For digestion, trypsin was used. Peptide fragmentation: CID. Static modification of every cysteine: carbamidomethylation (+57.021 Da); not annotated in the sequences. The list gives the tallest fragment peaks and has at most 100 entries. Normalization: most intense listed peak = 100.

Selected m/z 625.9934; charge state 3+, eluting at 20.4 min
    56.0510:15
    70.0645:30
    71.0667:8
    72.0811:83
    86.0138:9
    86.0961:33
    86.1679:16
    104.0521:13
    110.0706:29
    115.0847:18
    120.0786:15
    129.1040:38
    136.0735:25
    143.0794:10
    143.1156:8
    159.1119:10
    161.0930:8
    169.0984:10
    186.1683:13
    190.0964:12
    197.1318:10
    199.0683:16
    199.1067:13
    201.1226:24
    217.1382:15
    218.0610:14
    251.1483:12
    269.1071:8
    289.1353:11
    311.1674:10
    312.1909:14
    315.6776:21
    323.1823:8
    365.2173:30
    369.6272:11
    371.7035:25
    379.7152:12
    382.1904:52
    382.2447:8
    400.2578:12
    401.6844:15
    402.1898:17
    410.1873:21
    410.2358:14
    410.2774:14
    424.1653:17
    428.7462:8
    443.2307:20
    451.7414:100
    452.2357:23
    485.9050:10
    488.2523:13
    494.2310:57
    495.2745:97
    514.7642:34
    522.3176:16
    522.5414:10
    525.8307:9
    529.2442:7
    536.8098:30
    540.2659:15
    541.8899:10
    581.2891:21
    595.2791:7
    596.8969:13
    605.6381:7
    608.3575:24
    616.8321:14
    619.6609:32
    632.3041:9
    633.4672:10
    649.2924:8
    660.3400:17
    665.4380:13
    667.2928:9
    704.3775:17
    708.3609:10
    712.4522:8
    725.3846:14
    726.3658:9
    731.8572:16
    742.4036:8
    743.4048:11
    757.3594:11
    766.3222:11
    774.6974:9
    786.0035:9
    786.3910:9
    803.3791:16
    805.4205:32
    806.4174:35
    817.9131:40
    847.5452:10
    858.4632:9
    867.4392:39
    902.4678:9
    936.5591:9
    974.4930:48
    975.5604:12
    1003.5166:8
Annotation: 494.2310 is y4+, 595.2791 is y5+, 708.3609 is y6+, 805.4205 is y7+, 902.4678 is y8+, 451.7414 is y8++, 1003.5166 is y9+, 660.3400 is y12++, 817.9131 is y15++, 867.4392 is y16++, 143.0794 is b2+, 742.4036 is b8+, 371.7035 is b8++, 974.4930 is b10+, 289.1353 is y5-H2O++, 443.2307 is y8-NH3++, 311.1674 is b4-H2O+, 410.2358 is b5-H2O+, 725.3846 is b8-NH3+, 115.0847 is a2+, 312.1909 is internal PLT, 581.2891 is internal PPLTGD, 70.0645 is imm P, 72.0811 is imm V, 86.0961 is imm L/I, 104.0521 is imm M, 120.0786 is imm F
Leading candidate: AAVSVEGKMTPPLTGDFR - almost certain, 99%
Mods: none; Monoisotopic mass: 1874.9560 Da; Precursor mass error: +1.2 ppm; Bond coverage: 10 of 17; Precursor neutral mass: 1874.958 Da; Residues the ladder does not order: S4-E6, G7-K8, G15-R18